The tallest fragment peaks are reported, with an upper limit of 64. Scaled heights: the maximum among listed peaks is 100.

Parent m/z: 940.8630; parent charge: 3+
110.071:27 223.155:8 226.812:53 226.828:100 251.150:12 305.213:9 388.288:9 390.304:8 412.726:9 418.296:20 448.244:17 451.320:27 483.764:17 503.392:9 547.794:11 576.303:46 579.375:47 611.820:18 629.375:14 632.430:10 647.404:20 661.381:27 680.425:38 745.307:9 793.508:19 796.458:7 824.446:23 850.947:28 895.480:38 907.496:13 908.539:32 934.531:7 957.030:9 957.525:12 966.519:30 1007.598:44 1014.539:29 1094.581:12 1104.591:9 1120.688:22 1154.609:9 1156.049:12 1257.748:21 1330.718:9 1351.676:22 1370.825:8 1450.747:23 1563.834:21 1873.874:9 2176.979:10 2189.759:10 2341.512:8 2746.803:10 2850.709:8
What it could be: {"[+304.2071]-LQDYAAQGAEVLHLVDLTGAK[+304.2071]": "near certain, 99%"}
PTMs: a TMTpro tag on the N-terminus and a TMTpro tag on K21; Calculated mass: 2819.5678 Da; Mass error: -0.2 ppm; Cleavages seen: 16 of 20; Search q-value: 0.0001; Neutral mass: 2819.567 Da
Peak annotations: 451.32 (y1), 579.38 (y3), 680.43 (y4), 793.51 (y5), 908.54 (y6), 1007.60 (y7), 1120.69 (y8), 1257.75 (y9), 629.38 (y9 2+), 1370.83 (y10), 418.30 (b1), 661.38 (b3), 824.45 (b4), 895.48 (b5), 966.52 (b6), 1094.58 (b7), 1351.68 (b10), 1450.75 (b11), 1563.83 (b12), 850.95 (b13 2+), 907.50 (b14 2+), 957.03 (b15 2+), 1014.54 (b16 2+), 390.30 (a1), 223.16 (int(LH-CO)), 251.15 (int(LH)), 110.07 (imm(H)), 305.21 (tag ion), 957.53 (b15 2+ isotope)

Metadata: Proteolysis: trypsin. Which instrument? Orbitrap Fusion Lumos.